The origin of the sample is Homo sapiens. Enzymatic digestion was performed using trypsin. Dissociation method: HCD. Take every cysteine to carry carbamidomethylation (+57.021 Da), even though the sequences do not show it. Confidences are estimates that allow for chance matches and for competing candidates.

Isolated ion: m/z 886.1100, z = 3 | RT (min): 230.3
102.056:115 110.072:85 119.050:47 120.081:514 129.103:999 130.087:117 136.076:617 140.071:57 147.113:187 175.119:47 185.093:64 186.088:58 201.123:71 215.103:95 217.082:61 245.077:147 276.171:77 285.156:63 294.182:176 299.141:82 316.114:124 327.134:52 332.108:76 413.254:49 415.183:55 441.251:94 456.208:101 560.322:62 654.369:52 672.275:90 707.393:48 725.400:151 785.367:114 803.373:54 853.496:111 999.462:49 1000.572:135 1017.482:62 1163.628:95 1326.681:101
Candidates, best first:
* ETKDTDIVDEAIYYFKANVFFK (very strong)
Modifications: none
Calculated mass: 2655.3108 Da
Mass error: -1.0 ppm
Matched intensity: 89%
Cleavages seen: 11 of 21
Protein match: Actin-related protein 2/3 complex subunit 3 (ARPC3, O15145)
Protein's organism: Homo sapiens
Neutral mass: 2655.308 Da
Residues whose order the peaks leave open: E1-I7, V8-D9, E10-I12, N18-V19
Interpreted peaks: {"147.113": "y1", "294.182": "y2", "441.251": "y3", "654.369": "y5", "725.400": "y6", "853.496": "y7", "1000.572": "y8", "1163.628": "y9", "1326.681": "y10", "803.373": "b7", "1017.482": "b9", "129.103": "y1-H2O", "130.087": "y1-NH3", "276.171": "y2-H2O", "456.208": "b4-H2O", "785.367": "b7-H2O", "999.462": "b9-H2O", "102.056": "a1", "186.088": "AN internal", "215.103": "VD internal", "217.082": "DT internal", "245.077": "DE internal", "285.156": "ANV internal", "299.141": "YY-CO internal", "316.114": "DEA internal", "327.134": "YY internal", "332.108": "DTD internal", "413.254": "KANV internal", "415.183": "VDEA internal", "120.081": "F immonium", "136.076": "Y immonium"}